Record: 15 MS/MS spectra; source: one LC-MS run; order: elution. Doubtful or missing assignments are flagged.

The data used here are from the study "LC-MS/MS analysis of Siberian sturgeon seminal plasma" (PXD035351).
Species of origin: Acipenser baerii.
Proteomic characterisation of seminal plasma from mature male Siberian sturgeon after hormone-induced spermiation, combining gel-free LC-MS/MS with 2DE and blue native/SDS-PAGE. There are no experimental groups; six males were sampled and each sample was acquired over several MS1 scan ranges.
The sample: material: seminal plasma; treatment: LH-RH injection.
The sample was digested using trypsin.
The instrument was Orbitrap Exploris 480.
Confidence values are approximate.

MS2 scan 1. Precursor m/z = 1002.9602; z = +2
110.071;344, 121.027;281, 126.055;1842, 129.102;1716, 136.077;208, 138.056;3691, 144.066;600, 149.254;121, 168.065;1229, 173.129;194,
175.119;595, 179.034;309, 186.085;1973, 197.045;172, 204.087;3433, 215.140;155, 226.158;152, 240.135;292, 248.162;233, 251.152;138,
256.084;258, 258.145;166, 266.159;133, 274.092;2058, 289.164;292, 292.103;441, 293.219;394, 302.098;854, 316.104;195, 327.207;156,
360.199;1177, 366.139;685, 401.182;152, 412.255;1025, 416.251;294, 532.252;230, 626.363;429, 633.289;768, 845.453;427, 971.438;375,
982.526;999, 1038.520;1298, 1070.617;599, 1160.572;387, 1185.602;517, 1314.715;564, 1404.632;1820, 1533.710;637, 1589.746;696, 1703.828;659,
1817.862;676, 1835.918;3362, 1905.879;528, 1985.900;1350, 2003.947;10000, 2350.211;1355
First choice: ADDLGKGGNDESLVTGN[Deamidated]AGGR isolated at M+1
Conf.: 50%
Lower-ranked matches: -
Explained peaks: y1 at 175.119, y3 at 289.164, b3 at 302.098, y4 at 360.199, y6 at 532.252, y7 at 633.289, y9 at 845.453, y15 at 1404.632, y17 at 1589.746, y19 at 1817.862

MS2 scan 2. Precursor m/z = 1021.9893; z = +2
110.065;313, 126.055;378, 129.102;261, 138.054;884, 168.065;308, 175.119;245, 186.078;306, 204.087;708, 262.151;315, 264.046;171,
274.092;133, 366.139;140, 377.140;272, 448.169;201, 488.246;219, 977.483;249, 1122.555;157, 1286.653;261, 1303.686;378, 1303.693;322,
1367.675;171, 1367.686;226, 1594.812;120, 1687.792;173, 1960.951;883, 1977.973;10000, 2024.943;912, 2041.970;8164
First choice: C[Methylthio]NLAQVPAHAVM[Oxidation]TRPESR isolated at M+1
Conf.: 80%
Lower-ranked matches: C[Methylthio]NLAQVP[Oxidation]AHAVMTRPESR isolated at M+1 (prob. 5%)
Explained peaks, taking the likeliest candidate: y1 at 175.119, y2 at 262.151, b2 at 264.046, b4 at 448.169, y4 at 488.246, y12-CH4SO at 1303.686, y12 at 1367.686, y14 at 1594.812, precursor at 2041.970

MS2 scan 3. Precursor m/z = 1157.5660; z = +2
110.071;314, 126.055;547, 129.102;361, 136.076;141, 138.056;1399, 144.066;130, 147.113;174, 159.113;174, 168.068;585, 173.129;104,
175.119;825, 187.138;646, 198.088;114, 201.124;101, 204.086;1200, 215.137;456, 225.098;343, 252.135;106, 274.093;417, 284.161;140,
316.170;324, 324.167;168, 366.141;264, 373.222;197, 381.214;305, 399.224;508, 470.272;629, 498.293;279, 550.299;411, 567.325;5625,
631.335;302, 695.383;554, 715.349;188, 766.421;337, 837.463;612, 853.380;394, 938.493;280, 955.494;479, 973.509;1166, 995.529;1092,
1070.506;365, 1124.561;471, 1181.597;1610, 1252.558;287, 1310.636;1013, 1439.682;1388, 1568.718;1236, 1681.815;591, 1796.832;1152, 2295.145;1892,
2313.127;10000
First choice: TLTTVDLEEEGEGTAAQPPPTR isolated at M+2
Conf.: 99%
Lower-ranked matches: -
Explained peaks: int(TV-CO) at 173.129, y1 at 175.119, int(TV) at 201.124, b2 at 215.137, y3 at 373.222, b4-H2O at 399.224, y4 at 470.272, b5-H2O at 498.293, y5-NH3 at 550.299, y5 at 567.325, b6 at 631.335, y6 at 695.383, y7 at 766.421, y8 at 837.463, y9 at 938.493, y10 at 995.529, y11 at 1124.561, y12 at 1181.597, y13 at 1310.636, y14 at 1439.682, y15 at 1568.718, y16 at 1681.815, y17 at 1796.832

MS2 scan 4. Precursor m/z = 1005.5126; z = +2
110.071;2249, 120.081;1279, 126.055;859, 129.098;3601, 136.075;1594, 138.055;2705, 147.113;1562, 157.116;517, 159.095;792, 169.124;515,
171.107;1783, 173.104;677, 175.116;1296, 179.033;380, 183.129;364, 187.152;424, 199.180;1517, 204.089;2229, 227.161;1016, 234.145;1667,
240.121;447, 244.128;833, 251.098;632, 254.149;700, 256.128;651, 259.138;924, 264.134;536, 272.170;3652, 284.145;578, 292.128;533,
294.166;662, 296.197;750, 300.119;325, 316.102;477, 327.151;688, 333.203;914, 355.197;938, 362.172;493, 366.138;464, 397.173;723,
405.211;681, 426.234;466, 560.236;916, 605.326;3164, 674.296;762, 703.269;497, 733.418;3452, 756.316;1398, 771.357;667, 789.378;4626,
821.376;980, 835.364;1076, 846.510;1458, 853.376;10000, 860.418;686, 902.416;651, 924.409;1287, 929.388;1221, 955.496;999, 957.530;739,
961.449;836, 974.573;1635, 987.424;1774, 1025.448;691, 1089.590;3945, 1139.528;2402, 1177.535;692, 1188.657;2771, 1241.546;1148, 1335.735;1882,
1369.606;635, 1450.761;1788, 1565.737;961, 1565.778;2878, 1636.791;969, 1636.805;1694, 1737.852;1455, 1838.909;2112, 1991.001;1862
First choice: VATTADDFVDQIKGSQVSK isolated at M+1
Conf.: 99%
Lower-ranked matches: -
Explained peaks: imm F at 120.081, y1 at 147.113, y2 at 234.145, b3-H2O at 254.149, b4-H2O at 355.197, int(DFV) at 362.172, b5-H2O at 426.234, y6 at 605.326, b7 at 674.296, y7 at 733.418, b8 at 821.376, y8 at 846.510, y16-H2O^2+ at 860.418, b9-H2O at 902.416, y18^2+ at 955.496, y9-NH3 at 957.530, y9 at 974.573, y10 at 1089.590, y11 at 1188.657, y12 at 1335.735, y13 at 1450.761, y14 at 1565.778, y15 at 1636.805, y16 at 1737.852, y17 at 1838.909

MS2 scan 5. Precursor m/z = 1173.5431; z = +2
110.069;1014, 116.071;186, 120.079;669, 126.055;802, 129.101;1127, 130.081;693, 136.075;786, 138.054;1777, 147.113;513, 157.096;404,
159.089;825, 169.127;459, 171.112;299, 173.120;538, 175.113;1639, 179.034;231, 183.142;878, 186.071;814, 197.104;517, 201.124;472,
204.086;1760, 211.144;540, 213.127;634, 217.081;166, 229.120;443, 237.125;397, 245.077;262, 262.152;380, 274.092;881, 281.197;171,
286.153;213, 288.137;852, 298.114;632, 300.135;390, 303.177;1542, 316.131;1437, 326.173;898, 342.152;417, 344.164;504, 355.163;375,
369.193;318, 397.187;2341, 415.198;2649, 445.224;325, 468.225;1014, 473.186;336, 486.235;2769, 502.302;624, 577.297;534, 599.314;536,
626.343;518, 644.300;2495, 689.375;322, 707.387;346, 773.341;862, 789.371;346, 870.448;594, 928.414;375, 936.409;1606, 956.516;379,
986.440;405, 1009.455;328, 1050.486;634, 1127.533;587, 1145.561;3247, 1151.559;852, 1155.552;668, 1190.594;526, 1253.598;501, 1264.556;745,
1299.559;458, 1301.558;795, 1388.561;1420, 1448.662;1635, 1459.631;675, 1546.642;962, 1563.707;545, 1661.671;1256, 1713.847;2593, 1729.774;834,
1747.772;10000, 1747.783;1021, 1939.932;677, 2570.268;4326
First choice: EWVAIPSDSSEPQTW[Oxidation]DEVVR
Conf.: 30%
Lower-ranked matches: EWVAIPSDSSEP[Oxidation]QTWDEVVR (prob. 5%)
Explained peaks, taking the likeliest candidate: imm W at 159.089, a2 at 288.137, b2-H2O at 298.114, b2 at 316.131, int(EPQ) at 355.163, b3-H2O at 397.187, b3 at 415.198, b4-H2O at 468.225, b4 at 486.235, y4 at 502.302, b5 at 599.314, y13-H2O^2+ at 773.341, y9-H2O at 1127.533, y9 at 1145.561, y12 at 1448.662, y13-NH3 at 1546.642, y13 at 1563.707, b15 at 1729.774, y15 at 1747.772

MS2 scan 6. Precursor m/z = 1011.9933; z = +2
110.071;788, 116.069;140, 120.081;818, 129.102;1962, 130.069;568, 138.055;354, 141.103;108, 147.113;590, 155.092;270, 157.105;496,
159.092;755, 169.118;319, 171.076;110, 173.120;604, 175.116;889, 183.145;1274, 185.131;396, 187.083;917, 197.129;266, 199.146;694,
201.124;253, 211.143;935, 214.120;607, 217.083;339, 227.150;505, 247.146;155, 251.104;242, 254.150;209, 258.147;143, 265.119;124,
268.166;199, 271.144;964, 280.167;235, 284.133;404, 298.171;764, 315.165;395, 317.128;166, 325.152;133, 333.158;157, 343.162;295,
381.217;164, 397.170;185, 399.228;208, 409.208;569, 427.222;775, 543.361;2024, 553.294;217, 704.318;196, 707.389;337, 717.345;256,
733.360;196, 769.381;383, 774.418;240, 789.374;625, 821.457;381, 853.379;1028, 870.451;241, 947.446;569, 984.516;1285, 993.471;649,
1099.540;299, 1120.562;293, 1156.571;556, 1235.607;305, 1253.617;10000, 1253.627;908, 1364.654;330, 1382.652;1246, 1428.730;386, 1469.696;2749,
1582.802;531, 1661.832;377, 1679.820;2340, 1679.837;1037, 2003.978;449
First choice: GVGEPLSEPGDYYDGLVVR isolated at M+1
Conf.: 99%
Lower-ranked matches: -
Explained peaks: a2 at 129.102, y1 at 175.116, int(VV) at 199.146, int(LS) at 201.124, int(PL) at 211.143, b3 at 214.120, int(SE) at 217.083, a4 at 315.165, b4-H2O at 325.152, b4 at 343.162, int(EPLS) at 427.222, y5 at 543.361, b6 at 553.294, b8 at 769.381, y7 at 821.457, y8 at 984.516, y9 at 1099.540, y10 at 1156.571, y11-H2O at 1235.607, y11 at 1253.617, y12-H2O at 1364.654, y12 at 1382.652, y13 at 1469.696, y14 at 1582.802, y15-H2O at 1661.832, y15 at 1679.820

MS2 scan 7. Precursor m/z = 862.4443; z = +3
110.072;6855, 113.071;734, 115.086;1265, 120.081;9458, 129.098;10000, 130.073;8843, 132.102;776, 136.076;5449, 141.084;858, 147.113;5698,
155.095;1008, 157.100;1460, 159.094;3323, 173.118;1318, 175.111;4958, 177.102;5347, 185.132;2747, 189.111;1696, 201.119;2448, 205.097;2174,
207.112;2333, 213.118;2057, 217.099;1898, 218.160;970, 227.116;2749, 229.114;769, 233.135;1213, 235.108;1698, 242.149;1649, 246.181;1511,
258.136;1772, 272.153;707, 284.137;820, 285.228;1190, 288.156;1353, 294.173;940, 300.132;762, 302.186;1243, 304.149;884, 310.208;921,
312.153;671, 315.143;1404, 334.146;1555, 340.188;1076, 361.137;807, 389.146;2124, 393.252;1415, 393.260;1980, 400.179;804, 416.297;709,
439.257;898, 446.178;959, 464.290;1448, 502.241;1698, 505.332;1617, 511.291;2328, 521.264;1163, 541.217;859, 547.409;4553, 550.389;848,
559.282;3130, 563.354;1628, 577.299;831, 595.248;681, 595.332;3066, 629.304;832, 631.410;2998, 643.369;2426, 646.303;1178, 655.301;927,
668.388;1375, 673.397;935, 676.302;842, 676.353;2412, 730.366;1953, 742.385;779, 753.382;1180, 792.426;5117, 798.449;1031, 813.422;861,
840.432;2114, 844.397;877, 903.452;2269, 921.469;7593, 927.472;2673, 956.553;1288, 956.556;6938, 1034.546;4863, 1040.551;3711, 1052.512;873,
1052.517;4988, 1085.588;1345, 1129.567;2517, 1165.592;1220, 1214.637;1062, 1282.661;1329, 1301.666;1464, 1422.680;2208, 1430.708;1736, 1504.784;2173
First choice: SFVASHIANILESEEPSVQELKR isolated at M+2
Conf.: 90%
Lower-ranked matches: -
Explained peaks: imm H at 110.072, imm F at 120.081, a2 at 207.112, b2-H2O at 217.099, b2 at 235.108, y3 at 416.297, b6 at 629.304, y5 at 673.397, b13-H2O^2+ at 676.353, b7 at 742.385, b8 at 813.422, b9 at 927.472, y8 at 956.553, b10 at 1040.551, y9 at 1085.588, y10 at 1214.637, b12 at 1282.661, y11 at 1301.666, y12 at 1430.708

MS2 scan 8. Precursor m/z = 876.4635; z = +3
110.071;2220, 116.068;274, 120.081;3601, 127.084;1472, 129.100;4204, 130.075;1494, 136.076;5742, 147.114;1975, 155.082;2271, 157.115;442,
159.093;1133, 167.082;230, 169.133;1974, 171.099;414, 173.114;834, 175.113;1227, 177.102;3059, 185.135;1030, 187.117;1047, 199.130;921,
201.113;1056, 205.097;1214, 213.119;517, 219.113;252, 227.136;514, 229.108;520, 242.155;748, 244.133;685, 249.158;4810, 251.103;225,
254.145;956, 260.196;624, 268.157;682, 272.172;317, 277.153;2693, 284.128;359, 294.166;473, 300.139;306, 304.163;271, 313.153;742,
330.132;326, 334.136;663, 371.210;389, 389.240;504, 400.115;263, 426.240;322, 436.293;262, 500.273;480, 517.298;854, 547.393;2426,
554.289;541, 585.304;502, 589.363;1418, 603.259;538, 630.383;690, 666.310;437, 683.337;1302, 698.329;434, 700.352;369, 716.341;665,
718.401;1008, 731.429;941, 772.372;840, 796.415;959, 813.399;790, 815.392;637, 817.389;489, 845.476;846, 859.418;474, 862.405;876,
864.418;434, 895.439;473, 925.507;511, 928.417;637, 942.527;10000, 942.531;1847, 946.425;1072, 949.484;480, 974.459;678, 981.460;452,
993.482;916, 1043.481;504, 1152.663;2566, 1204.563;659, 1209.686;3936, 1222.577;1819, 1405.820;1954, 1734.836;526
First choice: LYMN[Deamidated]NNKLTEPVGPLPNTLQELK
Conf.: 30%
Lower-ranked matches: LYMNNN[Deamidated]KLTEPVGPLPNTLQELK (prob. 30%); LYMNN[Deamidated]NKLTEPVGPLPNTLQELK (prob. 30%)
Explained peaks, taking the likeliest candidate: imm Y at 136.076, y1 at 147.114, int(GP) at 155.082, a2 at 249.158, y2 at 260.196, b2 at 277.153, int(PNT) at 313.153, y3 at 389.240, y4-NH3 at 500.273, y4 at 517.298, y5 at 630.383, int(PNTLQE) at 683.337, y6 at 731.429, y7 at 845.476, y8-NH3 at 925.507, y8 at 942.527, y10 at 1152.663, b10-H2O at 1204.563, y11 at 1209.686, b10 at 1222.577

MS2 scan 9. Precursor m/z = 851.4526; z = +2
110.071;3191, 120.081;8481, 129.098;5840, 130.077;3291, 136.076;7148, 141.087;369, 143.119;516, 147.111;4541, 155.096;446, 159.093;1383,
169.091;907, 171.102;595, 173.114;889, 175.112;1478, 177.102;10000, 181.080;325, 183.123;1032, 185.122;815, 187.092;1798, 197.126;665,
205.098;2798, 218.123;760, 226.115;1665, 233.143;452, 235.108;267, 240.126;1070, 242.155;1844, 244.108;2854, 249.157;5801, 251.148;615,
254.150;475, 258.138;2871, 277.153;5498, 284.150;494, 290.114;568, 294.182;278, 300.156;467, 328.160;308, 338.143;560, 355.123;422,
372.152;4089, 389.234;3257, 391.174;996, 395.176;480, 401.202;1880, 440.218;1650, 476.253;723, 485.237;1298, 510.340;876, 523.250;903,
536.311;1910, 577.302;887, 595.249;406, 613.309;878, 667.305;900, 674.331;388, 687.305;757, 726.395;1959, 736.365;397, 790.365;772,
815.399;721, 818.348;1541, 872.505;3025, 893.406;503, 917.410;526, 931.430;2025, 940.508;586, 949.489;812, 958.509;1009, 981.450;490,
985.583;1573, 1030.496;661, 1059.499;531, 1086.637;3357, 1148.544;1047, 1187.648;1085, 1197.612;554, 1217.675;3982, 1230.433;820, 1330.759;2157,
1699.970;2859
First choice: NEQLMTISAGFHLLK
Conf.: 99%
Lower-ranked matches: -
Explained peaks: imm H at 110.071, imm F at 120.081, y1 at 147.111, b3-NH3 at 355.123, b3 at 372.152, b4 at 485.237, y4 at 510.340, y8 at 872.505, y9 at 985.583, y10 at 1086.637, y11 at 1217.675, y12 at 1330.759

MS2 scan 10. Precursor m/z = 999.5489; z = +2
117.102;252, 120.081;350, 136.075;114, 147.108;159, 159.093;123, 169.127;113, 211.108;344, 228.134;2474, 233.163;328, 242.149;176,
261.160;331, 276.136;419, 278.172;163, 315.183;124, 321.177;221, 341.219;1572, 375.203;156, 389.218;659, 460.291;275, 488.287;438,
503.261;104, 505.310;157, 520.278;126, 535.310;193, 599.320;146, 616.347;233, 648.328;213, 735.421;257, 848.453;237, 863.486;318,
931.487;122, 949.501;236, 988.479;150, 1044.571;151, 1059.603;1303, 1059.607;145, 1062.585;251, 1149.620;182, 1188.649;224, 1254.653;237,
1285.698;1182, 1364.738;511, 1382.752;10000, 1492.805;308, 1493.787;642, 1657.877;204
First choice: VQLFQPPEPVQSLTLSSK
Conf.: 99%
Lower-ranked matches: -
Explained peaks: imm F at 120.081, b2-NH3 at 211.108, b2 at 228.134, int(LF-CO) at 233.163, int(QL) at 242.149, int(LF) at 261.160, int(FQ) at 276.136, y3 at 321.177, b3 at 341.219, int(QLF) at 389.218, a4 at 460.291, b4 at 488.287, int(PPEPV) at 520.278, y5 at 535.310, b5-NH3 at 599.320, b5 at 616.347, y7 at 735.421, y8 at 863.486, y10 at 1059.603, y11 at 1188.649, y12 at 1285.698, y13-H2O at 1364.738, y13 at 1382.752, y14-H2O at 1492.805, y14-NH3 at 1493.787, y15 at 1657.877

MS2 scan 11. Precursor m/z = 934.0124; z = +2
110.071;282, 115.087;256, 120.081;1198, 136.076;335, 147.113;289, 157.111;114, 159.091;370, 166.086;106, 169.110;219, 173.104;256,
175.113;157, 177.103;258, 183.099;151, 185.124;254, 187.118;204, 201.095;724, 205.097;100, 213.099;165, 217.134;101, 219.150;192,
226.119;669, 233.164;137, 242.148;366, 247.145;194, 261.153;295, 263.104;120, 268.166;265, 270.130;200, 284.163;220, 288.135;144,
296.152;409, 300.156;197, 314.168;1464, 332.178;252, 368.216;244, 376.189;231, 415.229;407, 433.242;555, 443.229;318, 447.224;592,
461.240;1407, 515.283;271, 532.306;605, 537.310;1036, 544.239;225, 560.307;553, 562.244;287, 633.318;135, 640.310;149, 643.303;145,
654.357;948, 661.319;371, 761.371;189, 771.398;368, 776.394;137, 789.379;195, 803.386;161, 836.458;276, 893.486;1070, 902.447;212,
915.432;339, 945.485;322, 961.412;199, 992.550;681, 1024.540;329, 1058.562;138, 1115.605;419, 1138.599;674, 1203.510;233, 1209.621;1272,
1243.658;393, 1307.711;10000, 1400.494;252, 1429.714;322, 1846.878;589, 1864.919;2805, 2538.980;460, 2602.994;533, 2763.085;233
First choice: EALFVPAFVGVEAPGVHK
Conf.: 90%
Lower-ranked matches: -
Explained peaks: imm H at 110.071, imm F at 120.081, y1 at 147.113, int(FV-CO) at 219.150, int(APG) at 226.119, int(FV) at 247.145, int(VPA) at 268.166, int(VEA) at 300.156, b3 at 314.168, a4 at 433.242, b4-H2O at 443.229, b4 at 461.240, y5 at 537.310, b5 at 560.307, y13^2+ at 654.357, y8 at 836.458, y9 at 893.486, y10 at 992.550, y13 at 1307.711

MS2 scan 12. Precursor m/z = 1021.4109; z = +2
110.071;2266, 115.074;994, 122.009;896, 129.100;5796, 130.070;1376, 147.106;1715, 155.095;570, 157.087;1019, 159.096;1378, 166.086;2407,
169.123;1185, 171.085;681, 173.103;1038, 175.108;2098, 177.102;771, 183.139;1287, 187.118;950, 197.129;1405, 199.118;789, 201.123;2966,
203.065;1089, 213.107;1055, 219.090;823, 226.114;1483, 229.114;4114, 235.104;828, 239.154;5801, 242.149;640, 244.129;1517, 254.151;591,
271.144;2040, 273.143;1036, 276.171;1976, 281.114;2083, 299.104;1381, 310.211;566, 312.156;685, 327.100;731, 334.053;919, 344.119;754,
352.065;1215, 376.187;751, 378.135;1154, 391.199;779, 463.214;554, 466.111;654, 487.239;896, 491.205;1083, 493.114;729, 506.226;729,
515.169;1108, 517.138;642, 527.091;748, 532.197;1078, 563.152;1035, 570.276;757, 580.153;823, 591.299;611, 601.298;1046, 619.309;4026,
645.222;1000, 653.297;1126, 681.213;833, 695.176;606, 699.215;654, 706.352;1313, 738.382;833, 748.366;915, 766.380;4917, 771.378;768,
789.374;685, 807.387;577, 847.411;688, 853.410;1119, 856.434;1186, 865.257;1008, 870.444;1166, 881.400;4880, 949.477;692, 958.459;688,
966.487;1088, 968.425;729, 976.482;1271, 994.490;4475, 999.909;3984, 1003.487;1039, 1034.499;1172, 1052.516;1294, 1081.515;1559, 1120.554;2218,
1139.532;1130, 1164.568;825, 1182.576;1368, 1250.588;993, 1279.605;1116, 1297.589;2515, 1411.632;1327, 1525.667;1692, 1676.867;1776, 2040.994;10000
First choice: VEFKDFDISTDGGNC[Methylthio]SDF
Conf.: 99%
Lower-ranked matches: -
Explained peaks: y1 at 166.086, a2 at 201.123, b2 at 229.114, y2 at 281.114, int(C[Methylthio]SD-H2O) at 334.053, int(DGGN) at 344.119, int(C[Methylthio]SD) at 352.065, b3 at 376.187, int(FKD) at 391.199, int(FDIS) at 463.214, int(KDFD) at 506.226, y4 at 517.138, b5-H2O at 601.298, b5 at 619.309, a6 at 738.382, b6-H2O at 748.366, b6 at 766.380, a7 at 853.410, b7 at 881.400, a8 at 966.487, b8-H2O at 976.482, b8 at 994.490, b9 at 1081.515, b10-H2O at 1164.568, b10 at 1182.576, b11-H2O at 1279.605, b11 at 1297.589, b13 at 1411.632, b14 at 1525.667

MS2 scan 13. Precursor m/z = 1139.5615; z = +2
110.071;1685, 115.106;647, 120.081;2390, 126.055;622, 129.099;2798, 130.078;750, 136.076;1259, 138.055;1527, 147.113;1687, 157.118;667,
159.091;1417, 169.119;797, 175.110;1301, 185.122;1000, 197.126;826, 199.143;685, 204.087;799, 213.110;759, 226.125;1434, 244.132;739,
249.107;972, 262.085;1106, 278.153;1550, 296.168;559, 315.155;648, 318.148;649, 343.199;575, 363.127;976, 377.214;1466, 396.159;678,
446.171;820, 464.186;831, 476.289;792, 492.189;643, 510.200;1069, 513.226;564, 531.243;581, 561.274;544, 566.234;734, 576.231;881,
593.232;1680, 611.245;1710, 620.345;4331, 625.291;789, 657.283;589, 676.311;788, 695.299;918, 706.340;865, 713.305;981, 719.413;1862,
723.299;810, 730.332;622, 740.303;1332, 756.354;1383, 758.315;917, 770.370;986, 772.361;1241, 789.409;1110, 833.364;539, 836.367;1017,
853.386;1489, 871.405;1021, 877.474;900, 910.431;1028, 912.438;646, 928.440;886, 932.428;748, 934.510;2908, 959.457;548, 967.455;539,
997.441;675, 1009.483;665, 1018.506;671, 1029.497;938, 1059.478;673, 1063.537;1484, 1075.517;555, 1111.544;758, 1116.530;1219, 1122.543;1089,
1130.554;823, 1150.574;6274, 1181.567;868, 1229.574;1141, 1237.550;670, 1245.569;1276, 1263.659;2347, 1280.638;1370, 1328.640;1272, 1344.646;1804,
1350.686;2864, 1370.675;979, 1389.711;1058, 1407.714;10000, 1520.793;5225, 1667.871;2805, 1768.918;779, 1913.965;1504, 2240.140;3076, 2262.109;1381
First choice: FTM[Oxidation]NTFLGSISEGSAVGSVVMK
Conf.: 99%
Lower-ranked matches: -
Explained peaks: imm F at 120.081, y1 at 147.113, int(VV) at 199.143, int(M[Oxidation]N) at 262.085, y2 at 278.153, int(VGSV) at 343.199, y3 at 377.214, b3 at 396.159, y4 at 476.289, b4-H2O at 492.189, b4 at 510.200, b5-H2O at 593.232, b5 at 611.245, y6 at 620.345, y7 at 719.413, b6-H2O at 740.303, b6 at 758.315, b7-H2O at 853.386, b7 at 871.405, y9 at 877.474, b8-H2O at 910.431, b8 at 928.440, y10 at 934.510, b9-H2O at 997.441, y11 at 1063.537, precursor-H2O^2+ at 1130.554, y12 at 1150.574, y13 at 1263.659, y14 at 1350.686, y15-H2O at 1389.711, y15 at 1407.714, y16 at 1520.793, y17 at 1667.871, y18 at 1768.918

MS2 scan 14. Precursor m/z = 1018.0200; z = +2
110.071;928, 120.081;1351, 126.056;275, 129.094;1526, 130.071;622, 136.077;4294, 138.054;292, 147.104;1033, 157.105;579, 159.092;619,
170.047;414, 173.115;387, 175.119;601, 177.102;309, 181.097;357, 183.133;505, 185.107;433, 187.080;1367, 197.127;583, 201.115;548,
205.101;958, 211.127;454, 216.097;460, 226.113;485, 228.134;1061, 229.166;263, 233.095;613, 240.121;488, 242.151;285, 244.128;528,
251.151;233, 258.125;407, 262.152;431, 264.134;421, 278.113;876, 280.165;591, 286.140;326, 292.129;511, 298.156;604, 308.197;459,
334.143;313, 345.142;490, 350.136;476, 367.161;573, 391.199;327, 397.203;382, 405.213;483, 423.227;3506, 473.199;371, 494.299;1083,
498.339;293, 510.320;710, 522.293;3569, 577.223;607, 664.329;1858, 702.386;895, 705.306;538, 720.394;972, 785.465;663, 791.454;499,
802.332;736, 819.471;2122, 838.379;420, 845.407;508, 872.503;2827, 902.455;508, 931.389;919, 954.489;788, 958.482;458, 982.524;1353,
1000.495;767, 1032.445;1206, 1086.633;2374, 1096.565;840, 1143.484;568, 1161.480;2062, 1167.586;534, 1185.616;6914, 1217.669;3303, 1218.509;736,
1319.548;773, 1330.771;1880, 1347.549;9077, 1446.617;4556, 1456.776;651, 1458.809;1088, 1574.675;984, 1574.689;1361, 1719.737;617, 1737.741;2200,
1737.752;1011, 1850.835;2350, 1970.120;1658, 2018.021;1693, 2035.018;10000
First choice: TMTNEQLMTISAGFHLLK
Conf.: 80%
Lower-ranked matches: -
Explained peaks: imm H at 110.071, imm F at 120.081, a2 at 205.101, b2 at 233.095, b3 at 334.143, b5 at 577.223, y7 at 785.465, y8 at 872.503, y17-H2O^2+ at 958.482, b9-H2O at 1032.445, y10 at 1086.633, y11 at 1217.669, y13 at 1458.809

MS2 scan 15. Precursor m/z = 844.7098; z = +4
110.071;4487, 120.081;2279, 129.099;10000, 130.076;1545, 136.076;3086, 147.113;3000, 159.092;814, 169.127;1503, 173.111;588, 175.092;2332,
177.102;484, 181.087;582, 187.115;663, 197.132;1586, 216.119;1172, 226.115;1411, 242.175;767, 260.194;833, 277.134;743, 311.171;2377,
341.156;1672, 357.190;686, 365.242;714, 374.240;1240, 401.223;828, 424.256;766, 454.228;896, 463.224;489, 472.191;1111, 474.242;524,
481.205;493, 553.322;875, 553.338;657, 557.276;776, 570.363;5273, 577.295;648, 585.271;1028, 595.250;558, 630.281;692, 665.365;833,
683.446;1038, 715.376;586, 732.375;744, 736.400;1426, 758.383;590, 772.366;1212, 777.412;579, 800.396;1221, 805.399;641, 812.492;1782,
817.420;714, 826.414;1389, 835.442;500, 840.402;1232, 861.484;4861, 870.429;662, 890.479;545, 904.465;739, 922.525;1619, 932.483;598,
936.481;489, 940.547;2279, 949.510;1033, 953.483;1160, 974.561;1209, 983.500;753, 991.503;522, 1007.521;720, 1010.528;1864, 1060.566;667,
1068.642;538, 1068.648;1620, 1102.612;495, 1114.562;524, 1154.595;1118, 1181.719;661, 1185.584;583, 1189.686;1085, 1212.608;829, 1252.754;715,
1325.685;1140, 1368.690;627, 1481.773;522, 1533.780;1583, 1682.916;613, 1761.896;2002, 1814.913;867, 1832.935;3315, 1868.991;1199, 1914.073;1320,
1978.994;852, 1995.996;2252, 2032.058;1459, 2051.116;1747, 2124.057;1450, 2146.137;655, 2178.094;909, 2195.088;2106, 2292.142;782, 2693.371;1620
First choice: GASDNKGPVLAW[Oxidation]LHAVEAYQALKQEIPVNIK
Conf.: 90%
Lower-ranked matches: -
Explained peaks: imm H at 110.071, imm Y at 136.076, y1 at 147.113, imm W at 159.092, y2 at 260.194, int(PVN) at 311.171, y3 at 374.240, int(IPVN) at 424.256, y5-NH3 at 553.338, y5 at 570.363, b7 at 630.281, y6 at 683.446, b21^3+ at 732.375, b15-H2O^2+ at 758.383, y7 at 812.492, b9 at 826.414, y8 at 940.547, b11 at 1010.528, y9 at 1068.642, b22^2+ at 1154.595, y10 at 1181.719, b12 at 1212.608, y11 at 1252.754, b13 at 1325.685, b15 at 1533.780, b17 at 1761.896, b18-H2O at 1814.913, b18 at 1832.935, y17 at 1914.073, b19 at 1995.996, y18 at 2051.116, b20 at 2124.057, b21 at 2195.088, b25 at 2693.371